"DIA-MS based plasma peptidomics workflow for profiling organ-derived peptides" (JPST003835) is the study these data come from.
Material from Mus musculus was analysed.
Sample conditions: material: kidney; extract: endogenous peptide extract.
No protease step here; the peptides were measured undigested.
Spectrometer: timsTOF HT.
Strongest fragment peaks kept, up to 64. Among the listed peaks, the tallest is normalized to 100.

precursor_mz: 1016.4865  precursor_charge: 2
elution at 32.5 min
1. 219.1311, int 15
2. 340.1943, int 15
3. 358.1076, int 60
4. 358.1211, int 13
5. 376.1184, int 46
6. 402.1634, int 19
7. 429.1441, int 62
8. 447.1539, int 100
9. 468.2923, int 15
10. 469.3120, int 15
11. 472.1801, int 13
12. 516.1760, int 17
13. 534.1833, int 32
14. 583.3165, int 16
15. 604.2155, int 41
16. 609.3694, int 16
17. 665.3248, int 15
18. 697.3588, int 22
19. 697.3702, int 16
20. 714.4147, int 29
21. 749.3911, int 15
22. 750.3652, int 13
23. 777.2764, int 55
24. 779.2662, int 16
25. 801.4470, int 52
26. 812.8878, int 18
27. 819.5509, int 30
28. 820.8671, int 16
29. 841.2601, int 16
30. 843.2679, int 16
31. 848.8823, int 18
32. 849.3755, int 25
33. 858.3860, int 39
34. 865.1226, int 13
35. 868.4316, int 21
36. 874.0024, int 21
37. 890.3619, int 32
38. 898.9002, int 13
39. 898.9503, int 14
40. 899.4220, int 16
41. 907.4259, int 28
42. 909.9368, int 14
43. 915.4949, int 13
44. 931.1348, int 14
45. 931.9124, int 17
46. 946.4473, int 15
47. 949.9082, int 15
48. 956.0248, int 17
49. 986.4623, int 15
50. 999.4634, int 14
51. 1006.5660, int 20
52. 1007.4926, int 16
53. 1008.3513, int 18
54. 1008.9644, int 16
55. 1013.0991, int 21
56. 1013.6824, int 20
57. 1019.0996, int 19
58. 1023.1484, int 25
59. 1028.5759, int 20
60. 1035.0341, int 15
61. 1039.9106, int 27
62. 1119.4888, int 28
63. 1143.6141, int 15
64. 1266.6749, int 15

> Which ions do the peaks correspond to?
219.13: y(2)
714.41: y(7)
801.45: y(8)
915.49: y(9)
1028.58: y(10)
376.12: b(3)
447.15: b(4)
534.18: b(5)
777.28: b(7)
890.36: b(8)
907.43: b(17)^2
358.11: b(3)-H2O
429.14: b(4)-H2O
516.18: b(5)-H2O
820.87: b(15)-NH3^2
848.88: b(16)-H2O^2
849.38: b(16)-NH3^2
898.90: b(17)-NH3^2
1007.49: prec-H2O^2
402.16: int. ASQD
609.37: int. PNKGVL

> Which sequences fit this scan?
(ac)-MDSASQDINLNSPNKGVLS (prob. 99%)